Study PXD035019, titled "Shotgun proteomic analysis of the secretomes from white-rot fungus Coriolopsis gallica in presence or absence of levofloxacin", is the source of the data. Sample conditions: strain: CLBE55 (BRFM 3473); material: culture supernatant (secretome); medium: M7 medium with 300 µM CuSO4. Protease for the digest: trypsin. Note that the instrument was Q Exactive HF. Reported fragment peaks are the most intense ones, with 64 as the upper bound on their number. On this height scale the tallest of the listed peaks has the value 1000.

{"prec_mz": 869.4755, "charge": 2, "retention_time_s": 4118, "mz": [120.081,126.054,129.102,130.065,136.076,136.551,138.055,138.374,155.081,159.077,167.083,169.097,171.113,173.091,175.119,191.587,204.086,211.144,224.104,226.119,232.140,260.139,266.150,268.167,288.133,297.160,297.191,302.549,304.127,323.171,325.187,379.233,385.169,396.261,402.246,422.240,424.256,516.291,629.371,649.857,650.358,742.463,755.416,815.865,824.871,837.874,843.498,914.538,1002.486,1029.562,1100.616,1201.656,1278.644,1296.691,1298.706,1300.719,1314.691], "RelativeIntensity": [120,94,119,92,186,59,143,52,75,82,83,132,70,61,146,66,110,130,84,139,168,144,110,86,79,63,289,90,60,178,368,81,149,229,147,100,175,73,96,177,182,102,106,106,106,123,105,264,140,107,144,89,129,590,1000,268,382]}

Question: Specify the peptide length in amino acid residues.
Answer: The peptide is 18 residues long.

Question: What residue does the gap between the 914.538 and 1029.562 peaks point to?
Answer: gap=115.024; residue=aspartate (D); residue mass=115.027

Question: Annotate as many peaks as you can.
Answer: {"y1": 175.119, "y2": 232.140, "y4": 402.246, "y5": 516.291, "y6": 629.371, "y7": 742.463, "y8": 843.498, "y9": 914.538, "y10": 1029.562, "y11": 1100.616, "y12": 1201.656, "y13": 1298.706, "y13^2": 649.857, "b3-H2O": 226.119, "b4-H2O": 323.171, "b5-H2O": 422.240, "a2": 129.102, "int PTAD": 385.169, "y13^2 isotope": 650.358}

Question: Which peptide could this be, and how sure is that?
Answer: VGSPVPTADATLINGLGR
Confidence: firm, 99%
Lower-ranked matches: none

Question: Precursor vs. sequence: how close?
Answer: Since the calculated m/z is 869.4783, the error works out to -3.2 ppm.